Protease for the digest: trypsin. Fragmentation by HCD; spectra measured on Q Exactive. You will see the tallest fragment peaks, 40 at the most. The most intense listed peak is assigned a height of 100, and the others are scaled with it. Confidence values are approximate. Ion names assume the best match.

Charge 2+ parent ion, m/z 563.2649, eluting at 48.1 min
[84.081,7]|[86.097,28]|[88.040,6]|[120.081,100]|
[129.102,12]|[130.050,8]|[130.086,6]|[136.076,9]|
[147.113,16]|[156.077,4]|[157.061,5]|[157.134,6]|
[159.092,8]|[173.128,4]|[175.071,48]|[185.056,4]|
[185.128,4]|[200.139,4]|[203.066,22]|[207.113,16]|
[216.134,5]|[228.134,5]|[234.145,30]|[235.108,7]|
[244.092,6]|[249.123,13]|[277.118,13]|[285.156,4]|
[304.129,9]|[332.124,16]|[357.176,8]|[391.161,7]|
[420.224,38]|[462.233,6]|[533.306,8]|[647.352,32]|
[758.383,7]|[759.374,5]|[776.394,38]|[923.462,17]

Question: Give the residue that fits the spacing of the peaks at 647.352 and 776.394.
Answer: Gap: 129.042 | Match: glutamate (E) | Residue mass: 129.043

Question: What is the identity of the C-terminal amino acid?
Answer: The residue is lysine (K).

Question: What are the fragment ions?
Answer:
imm. F: 120.081
a2: 175.071
y6: 776.394
y3: 420.224
y5: 647.352
y2: 234.145
imm. L/I: 86.097
b2: 203.066
y7: 923.462
int(SF-CO): 207.113
b3-H2O: 332.124
y1: 147.113
int(FE-CO): 249.123
int(FE): 277.118
y1-H2O: 129.102
y4: 533.306
int(ENI): 357.176
imm. W: 159.092
y6-H2O: 758.383
int(FEN): 391.161
int(SF): 235.108
imm. K-NH3: 84.081
y7^2+: 462.233
a1: 88.040
int(EN): 244.092
y1-NH3: 130.086
int(NI): 228.134
y6-NH3: 759.374
y2-H2O: 216.134
b2-H2O: 185.056
int(NI-CO): 200.139

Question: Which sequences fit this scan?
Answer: DSFENIWSK (prob. 99%)

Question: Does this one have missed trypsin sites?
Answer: It has none.

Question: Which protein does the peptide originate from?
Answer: Glycogenin (PSYICH_LOCUS4187, A0A9P0CGW5), residues 463 to 471.

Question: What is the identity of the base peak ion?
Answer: mz=120.081; ion=imm. F; description=the immonium ion of phenylalanine

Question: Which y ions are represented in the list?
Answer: y1, y2, y3, y4, y5, y6 and y7.